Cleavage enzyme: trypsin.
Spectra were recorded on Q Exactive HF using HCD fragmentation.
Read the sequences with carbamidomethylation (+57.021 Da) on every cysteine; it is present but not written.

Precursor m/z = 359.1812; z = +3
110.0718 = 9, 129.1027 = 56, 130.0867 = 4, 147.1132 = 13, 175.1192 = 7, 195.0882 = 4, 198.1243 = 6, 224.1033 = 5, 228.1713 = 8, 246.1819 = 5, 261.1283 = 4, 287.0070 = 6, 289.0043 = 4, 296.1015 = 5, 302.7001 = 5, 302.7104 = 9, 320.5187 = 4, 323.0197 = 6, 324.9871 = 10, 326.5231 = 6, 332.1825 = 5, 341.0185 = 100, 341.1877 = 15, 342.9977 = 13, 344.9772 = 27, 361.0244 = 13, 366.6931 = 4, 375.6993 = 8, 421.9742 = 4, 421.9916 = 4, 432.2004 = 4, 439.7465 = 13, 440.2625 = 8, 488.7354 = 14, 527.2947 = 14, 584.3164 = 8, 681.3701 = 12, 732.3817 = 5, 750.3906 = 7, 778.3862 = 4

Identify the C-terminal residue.
The residue is lysine (K).

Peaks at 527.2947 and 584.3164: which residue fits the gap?
They sit 57.0217 apart, and that matches glycine (G) (residue mass 57.0215).

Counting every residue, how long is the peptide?
It contains 10 residues.

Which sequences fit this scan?
1. VKS(+79.97)PGSGHVK (high)

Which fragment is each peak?
147.1132 is y1+ | 246.1819 is y2+ | 440.2625 is y4+ | 527.2947 is y5+ | 584.3164 is y6+ | 681.3701 is y7+ | 341.1877 is y7++ | 488.7354 is y9++ | 228.1713 is b2+ | 129.1027 is y1-H2O+ | 130.0867 is y1-NH3+ | 332.1825 is y7-H2O++ | 750.3906 is y8-H3PO4+ | 375.6993 is y8-H3PO4++ | 439.7465 is y9-H3PO4++ | 732.3817 is b8-H3PO4+ | 366.6931 is b8-H3PO4++ | 326.5231 is parent-H3PO4+++ | 110.0718 is imm H

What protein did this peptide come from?
Tripartite motif-containing protein 2 (TRIM2, Q9C040), residues 438 to 447.

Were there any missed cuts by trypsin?
Number missed: 1, directly after K2.

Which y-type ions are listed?
y1, y2, y4, y5, y6, y7 and y9.

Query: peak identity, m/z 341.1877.
That peak, m/z 341.1877, is y7++: the last 7 residues (PGSGHVK), charge 2+.